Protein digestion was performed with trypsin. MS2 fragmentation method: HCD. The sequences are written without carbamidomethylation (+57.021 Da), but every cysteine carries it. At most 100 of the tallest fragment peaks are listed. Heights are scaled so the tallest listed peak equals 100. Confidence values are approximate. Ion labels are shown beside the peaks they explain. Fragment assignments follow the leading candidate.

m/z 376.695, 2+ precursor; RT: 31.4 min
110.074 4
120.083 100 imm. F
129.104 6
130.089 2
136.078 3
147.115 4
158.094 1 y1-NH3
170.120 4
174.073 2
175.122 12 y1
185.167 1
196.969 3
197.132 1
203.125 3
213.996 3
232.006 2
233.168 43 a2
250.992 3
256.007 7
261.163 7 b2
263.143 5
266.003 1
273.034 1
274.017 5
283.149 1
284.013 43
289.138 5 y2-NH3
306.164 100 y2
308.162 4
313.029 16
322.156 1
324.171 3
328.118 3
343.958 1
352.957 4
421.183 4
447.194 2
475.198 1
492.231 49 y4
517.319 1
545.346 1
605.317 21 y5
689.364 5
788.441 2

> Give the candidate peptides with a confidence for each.
FLADMR
Match probability: 98%

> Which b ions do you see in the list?
b2.

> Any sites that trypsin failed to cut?
None.

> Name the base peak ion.
The ion at m/z 306.164 is y2, corresponding to the last 2 residues (MR), charge 1+.